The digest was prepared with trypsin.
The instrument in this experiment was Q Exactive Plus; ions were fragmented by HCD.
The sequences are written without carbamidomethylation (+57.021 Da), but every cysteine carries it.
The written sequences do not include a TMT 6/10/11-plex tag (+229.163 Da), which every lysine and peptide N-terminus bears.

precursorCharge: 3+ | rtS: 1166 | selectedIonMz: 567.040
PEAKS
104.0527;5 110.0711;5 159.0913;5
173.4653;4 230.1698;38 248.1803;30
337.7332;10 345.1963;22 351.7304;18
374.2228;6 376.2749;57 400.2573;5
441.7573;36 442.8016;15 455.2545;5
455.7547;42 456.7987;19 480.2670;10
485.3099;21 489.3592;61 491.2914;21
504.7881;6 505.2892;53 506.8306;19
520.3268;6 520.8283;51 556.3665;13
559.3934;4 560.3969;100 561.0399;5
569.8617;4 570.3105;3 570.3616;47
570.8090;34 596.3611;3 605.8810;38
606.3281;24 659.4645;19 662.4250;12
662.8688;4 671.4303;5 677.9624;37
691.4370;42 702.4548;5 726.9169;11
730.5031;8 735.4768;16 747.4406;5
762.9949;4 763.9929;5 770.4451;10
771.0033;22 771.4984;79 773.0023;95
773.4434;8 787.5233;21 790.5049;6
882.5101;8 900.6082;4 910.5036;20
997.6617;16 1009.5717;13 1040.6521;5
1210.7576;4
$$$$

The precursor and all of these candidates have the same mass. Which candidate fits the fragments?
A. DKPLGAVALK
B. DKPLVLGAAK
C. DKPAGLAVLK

Answer A: DKPLGAVALK. Match counts for b and y ions: 21 for A, 11 for B and 15 for C.

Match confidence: confident
Peaks accounted for: {"y3": 560.40, "y2": 489.36, "y1": 376.27, "b6++": 520.83, "b7++": 570.36, "b8++": 605.88, "tag ion": 230.17, "y9++": 677.96, "b1": 345.20, "y6": 787.52, "b5++": 485.31, "b4++": 456.80, "y4": 659.46, "b2++": 351.73, "y8": 997.66, "b9++": 662.43, "y5": 730.50, "b2": 702.45, "b6": 1040.65, "b3++": 400.26, "parent-H2O+++": 561.04, "y7": 900.61, "b8": 1210.76}